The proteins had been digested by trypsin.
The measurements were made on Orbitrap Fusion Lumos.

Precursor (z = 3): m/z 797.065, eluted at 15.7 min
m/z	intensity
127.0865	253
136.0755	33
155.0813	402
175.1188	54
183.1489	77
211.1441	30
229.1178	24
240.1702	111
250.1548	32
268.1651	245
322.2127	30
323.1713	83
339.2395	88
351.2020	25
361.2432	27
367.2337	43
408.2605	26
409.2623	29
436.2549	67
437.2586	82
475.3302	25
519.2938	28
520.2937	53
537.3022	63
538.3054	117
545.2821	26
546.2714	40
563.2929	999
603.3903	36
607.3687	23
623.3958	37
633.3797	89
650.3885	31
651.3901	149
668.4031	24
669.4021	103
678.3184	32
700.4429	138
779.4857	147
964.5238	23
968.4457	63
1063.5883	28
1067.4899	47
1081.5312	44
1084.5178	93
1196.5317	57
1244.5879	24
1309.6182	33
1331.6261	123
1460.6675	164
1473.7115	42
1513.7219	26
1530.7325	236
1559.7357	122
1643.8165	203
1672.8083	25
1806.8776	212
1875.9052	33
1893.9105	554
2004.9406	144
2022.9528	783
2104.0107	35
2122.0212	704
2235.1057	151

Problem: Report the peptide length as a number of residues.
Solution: It contains 21 residues.

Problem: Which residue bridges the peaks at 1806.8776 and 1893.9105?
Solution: The two peaks differ by 87.0329; this matches serine (S), residue mass 87.0320.

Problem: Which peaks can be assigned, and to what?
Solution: 563.2929 y5 | 2022.9528 y17 | 2122.0212 y18 | 1893.9105 y16 | 155.0813 b2 | 127.0865 a2 | 268.1651 b3 | 1530.7325 y13 | 1806.8776 y15 | 1643.8165 y14 | 2235.1057 y19 | 2004.9406 y17-18 | 240.1702 a3 | 1084.5178 y9 | 339.2395 a4 | 183.1489 PI-28 internal | 1196.5317 y10-17 | 175.1188 y1 | 1067.4899 y9-17 | 367.2337 b4 | 1473.7115 y12 | 546.2714 y5-17 | 2104.0107 y18-18 | 136.0755 imm(Y) | 1875.9052 y16-18 | 1309.6182 y11-17 | 250.1548 b3-18 | 678.3184 y6 | 211.1441 PI internal | 545.2821 y5-18 | 229.1178 VE internal

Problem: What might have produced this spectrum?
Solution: GPIVESYIGFIESYRDPFGSR, very high

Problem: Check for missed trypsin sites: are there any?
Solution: The count is 1, after R15.

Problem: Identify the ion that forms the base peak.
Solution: What appears at m/z 563.2929 is y5, namely the last 5 residues (PFGSR), charge 1+.